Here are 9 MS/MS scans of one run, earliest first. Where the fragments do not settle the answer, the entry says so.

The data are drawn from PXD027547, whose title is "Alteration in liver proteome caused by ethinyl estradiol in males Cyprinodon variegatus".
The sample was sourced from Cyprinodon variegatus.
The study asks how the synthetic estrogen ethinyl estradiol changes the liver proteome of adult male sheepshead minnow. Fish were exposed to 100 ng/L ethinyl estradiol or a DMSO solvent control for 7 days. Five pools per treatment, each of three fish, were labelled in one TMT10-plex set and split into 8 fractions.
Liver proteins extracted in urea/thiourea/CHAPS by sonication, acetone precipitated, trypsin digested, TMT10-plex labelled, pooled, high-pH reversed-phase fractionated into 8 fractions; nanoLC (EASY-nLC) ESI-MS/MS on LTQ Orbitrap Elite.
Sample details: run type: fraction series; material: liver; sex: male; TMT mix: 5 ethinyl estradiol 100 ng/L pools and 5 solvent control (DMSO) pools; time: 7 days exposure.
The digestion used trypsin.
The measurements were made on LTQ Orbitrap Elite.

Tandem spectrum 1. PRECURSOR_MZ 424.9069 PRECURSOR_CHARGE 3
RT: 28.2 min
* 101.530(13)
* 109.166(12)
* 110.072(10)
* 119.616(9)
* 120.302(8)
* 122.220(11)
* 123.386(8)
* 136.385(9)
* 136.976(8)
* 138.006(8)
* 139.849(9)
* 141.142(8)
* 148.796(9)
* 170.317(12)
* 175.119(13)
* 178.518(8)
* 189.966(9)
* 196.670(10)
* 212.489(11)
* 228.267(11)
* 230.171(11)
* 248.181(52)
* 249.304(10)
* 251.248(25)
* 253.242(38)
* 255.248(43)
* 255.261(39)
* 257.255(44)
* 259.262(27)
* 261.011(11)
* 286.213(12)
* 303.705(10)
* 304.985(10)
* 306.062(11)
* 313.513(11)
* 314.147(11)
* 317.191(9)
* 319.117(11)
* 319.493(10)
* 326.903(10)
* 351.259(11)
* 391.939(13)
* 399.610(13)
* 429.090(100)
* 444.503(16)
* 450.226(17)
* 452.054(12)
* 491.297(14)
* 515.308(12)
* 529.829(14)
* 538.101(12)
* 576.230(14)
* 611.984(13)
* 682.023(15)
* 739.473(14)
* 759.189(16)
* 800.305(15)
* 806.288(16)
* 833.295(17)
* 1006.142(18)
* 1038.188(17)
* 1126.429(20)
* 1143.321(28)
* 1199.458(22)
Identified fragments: none made
ID: none found

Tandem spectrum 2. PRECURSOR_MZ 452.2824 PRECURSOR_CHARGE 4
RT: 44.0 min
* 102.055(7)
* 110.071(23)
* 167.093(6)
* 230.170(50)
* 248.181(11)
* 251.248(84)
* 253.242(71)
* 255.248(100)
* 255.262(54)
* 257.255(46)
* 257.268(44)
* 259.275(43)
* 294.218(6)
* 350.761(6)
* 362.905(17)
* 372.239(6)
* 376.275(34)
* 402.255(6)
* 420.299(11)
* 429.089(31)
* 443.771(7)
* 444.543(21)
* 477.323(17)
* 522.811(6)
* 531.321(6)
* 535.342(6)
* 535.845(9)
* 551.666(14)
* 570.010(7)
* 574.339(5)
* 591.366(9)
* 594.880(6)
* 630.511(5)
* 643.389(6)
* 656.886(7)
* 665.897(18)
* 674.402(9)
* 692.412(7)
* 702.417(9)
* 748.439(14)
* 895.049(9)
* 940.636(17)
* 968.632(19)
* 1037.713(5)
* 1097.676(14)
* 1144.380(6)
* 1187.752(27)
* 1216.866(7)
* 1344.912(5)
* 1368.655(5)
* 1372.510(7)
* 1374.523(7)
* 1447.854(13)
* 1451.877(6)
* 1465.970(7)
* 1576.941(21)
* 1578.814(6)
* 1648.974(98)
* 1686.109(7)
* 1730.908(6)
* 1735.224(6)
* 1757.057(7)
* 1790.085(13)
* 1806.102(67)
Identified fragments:
| m/z | ion |
|---|---|
| 376.275 | y1 |
| 477.323 | y2 |
| 591.366 | y3 |
| 692.412 | y4 |
| 294.218 | b1^2+ |
| 350.761 | b2^2+ |
| 372.239 | b5^3+ |
| 574.339 | y3-17 |
| 674.402 | y4-18 |
| 420.299 | b3-17^2+ |
| 968.632 | b4-17 |
| 1097.676 | b5-17 |
| 656.886 | b7-17^2+ |
| 1806.102 | p |
| 102.055 | immonium E |
| 230.170 | whole tag |
ID: (tmt)-K(tmt)IREETNTK(tmt)
Probability: 90%
Competing matches: none close

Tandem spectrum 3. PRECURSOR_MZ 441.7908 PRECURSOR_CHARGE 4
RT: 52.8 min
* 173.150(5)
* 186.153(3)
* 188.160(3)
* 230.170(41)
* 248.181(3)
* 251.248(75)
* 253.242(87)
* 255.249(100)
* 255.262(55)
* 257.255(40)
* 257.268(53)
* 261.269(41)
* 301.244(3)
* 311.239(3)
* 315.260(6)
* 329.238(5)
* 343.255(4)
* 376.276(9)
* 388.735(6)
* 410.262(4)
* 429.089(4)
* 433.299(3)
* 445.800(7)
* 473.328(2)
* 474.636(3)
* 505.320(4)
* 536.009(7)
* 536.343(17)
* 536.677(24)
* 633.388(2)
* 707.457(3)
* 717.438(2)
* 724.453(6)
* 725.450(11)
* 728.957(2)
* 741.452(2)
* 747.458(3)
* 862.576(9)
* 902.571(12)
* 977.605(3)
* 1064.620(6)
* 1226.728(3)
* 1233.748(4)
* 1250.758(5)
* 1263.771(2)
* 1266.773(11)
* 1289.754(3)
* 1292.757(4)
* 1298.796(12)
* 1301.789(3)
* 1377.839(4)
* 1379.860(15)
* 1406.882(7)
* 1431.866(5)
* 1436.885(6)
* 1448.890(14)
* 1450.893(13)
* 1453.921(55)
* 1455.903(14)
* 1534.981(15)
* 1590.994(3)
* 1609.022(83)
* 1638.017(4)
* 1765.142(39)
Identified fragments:
| m/z | ion |
|---|---|
| 376.276 | y1 |
| 505.320 | y2 |
| 862.576 | y3 |
| 977.605 | y4 |
| 474.636 | y6^3+ |
| 343.255 | b1 |
| 902.571 | b4 |
| 315.260 | a1 |
| 230.170 | whole tag |
ID: (tmt)-IK(tmt)SDK(tmt)EK(tmt)
Probability: 90%
Competing matches: none close

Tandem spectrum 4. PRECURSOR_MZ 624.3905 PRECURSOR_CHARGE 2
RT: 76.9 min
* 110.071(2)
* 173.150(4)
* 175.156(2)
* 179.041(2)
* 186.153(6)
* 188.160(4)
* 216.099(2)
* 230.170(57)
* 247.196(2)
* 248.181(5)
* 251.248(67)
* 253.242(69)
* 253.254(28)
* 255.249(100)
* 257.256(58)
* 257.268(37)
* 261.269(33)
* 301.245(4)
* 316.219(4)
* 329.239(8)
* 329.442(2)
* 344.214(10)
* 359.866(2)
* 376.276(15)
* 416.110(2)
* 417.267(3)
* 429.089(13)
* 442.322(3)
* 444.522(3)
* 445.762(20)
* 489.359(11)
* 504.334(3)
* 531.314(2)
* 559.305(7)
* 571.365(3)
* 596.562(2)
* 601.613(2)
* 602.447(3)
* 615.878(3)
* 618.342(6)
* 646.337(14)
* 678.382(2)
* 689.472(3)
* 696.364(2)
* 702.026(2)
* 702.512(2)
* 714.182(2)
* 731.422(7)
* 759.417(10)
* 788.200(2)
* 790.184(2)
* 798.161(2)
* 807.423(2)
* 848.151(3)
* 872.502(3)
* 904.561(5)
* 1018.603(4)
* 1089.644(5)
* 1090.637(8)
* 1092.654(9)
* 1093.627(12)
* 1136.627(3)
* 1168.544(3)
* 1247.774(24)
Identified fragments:
| m/z | ion |
|---|---|
| 376.276 | y1 |
| 489.359 | y2 |
| 602.447 | y3 |
| 689.472 | y4 |
| 904.561 | y6 |
| 344.214 | b1 |
| 559.305 | b3 |
| 646.337 | b4 |
| 759.417 | b5 |
| 872.502 | b6 |
| 316.219 | a1 |
| 417.267 | a2 |
| 531.314 | a3 |
| 618.342 | a4 |
| 731.422 | a5 |
| 615.878 | p-17^2+ |
| 1247.774 | p |
| 230.170 | whole tag |
ID: (tmt)-NTNSILK(tmt)
Probability: 60%
Competing matches: another sequence or form (40%)

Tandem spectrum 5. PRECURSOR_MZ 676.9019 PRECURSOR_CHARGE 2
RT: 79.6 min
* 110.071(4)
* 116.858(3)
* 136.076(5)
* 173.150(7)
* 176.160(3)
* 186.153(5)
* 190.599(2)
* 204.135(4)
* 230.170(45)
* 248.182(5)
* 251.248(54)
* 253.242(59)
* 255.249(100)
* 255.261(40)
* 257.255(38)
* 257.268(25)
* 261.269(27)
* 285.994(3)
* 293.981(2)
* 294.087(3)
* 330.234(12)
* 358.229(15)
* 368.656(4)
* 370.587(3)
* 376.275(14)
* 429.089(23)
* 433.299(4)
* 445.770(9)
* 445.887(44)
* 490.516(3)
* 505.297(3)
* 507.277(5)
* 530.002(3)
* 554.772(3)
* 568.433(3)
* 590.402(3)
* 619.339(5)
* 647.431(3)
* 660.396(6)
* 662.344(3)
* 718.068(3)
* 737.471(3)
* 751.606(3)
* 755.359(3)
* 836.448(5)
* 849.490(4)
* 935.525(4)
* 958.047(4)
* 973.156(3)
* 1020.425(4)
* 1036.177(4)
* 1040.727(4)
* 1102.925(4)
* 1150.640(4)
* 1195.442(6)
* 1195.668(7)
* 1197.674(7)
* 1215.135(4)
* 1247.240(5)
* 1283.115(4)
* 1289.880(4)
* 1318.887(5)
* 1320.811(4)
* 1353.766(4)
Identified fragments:
| m/z | ion |
|---|---|
| 376.275 | y1 |
| 590.402 | y3 |
| 647.431 | y4 |
| 358.229 | b1 |
| 505.297 | b2 |
| 619.339 | b3 |
| 330.234 | a1 |
| 230.170 | whole tag |
ID: (tmt)-QFNSGTIK(tmt)
Probability: 65%
Competing matches: another sequence or form (35%)

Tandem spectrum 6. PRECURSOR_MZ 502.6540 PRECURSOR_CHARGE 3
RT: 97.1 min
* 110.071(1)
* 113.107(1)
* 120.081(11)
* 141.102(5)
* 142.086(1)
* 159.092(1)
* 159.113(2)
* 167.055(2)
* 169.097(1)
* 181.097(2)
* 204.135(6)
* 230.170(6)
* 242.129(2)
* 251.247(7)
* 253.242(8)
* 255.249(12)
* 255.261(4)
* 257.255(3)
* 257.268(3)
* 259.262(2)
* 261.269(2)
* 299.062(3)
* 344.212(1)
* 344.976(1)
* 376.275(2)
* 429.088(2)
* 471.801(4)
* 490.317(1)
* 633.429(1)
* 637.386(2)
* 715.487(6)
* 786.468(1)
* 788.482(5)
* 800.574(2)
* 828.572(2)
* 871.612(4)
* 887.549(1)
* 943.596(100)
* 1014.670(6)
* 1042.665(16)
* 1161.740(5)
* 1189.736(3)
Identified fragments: none made
ID: no peptide assigned

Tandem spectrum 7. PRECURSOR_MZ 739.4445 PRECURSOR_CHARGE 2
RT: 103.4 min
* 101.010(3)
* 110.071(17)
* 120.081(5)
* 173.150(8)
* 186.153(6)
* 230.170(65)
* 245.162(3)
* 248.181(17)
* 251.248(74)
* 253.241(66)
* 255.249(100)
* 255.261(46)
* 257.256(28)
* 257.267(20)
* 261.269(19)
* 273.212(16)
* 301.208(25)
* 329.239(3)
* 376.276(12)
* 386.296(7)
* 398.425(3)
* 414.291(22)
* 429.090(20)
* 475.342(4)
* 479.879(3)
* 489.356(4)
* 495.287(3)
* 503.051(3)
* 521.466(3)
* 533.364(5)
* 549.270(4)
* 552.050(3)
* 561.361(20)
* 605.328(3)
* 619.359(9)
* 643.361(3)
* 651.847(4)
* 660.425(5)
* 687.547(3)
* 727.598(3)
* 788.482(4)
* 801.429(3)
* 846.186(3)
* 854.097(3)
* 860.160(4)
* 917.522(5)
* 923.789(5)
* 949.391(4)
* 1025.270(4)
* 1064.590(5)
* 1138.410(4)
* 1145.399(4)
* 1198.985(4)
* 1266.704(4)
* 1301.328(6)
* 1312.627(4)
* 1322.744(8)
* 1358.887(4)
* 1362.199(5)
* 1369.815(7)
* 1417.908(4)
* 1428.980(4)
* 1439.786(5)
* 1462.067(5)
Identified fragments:
| m/z | ion |
|---|---|
| 376.276 | y1 |
| 619.359 | y4 |
| 917.522 | y7 |
| 1064.590 | y8 |
| 301.208 | b1 |
| 414.291 | b2 |
| 561.361 | b3 |
| 660.425 | b4 |
| 788.482 | b5 |
| 801.429 | y6-17 |
| 273.212 | a1 |
| 386.296 | a2 |
| 533.364 | a3 |
| 120.081 | immonium F |
| 230.170 | whole tag |
ID: (tmt)-ALFVQAGGEK(tmt)
Probability: 90%
Competing matches: none close

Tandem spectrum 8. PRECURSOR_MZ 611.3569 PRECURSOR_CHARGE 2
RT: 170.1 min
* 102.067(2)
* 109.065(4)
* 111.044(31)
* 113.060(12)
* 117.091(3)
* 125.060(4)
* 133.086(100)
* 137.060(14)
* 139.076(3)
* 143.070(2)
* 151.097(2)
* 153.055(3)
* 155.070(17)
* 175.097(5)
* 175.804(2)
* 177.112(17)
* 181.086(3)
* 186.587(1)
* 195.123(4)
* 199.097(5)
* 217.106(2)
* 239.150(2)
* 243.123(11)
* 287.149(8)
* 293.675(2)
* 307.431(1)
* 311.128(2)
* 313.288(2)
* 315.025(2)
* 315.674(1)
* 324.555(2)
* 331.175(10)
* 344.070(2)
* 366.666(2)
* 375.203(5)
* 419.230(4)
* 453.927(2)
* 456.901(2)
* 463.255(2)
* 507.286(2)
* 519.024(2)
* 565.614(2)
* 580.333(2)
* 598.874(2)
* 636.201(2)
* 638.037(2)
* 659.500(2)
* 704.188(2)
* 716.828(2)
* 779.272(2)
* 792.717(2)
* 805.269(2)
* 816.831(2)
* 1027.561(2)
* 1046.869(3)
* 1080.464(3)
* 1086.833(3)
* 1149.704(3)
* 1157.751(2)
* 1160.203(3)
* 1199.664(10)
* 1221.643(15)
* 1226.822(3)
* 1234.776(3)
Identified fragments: none made
ID: no peptide assigned

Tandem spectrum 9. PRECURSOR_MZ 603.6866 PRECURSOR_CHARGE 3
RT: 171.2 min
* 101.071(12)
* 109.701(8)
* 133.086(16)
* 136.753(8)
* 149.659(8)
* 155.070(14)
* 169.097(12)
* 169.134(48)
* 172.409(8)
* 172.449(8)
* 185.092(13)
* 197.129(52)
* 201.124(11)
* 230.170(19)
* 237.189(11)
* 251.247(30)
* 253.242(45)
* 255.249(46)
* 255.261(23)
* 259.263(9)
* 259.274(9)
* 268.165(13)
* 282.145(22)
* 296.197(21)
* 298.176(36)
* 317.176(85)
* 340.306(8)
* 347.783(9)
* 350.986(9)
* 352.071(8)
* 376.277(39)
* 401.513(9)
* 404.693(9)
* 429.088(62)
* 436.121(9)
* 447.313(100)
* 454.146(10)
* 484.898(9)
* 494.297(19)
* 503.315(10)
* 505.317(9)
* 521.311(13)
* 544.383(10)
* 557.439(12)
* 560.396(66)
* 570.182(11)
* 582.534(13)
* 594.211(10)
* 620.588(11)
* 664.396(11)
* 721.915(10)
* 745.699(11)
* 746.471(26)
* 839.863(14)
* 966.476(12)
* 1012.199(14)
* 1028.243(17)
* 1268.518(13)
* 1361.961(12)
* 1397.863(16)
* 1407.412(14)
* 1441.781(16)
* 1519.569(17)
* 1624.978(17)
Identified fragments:
| m/z | ion |
|---|---|
| 376.277 | y1 |
| 447.313 | y2 |
| 560.396 | y3 |
| 746.471 | y4 |
| 664.396 | y10^2+ |
| 1624.978 | y13 |
| 185.092 | b2 |
| 282.145 | b3 |
| 268.165 | int. APV |
| 296.197 | int. PVV |
| 298.176 | int. PVT |
| 494.297 | int. PVTPV |
| 101.071 | immonium Q |
| 230.170 | whole tag |
ID: (ac)-AAPVTPVVSAQWLAK(tmt)
Probability: 80%
Competing matches: another sequence or form (20%)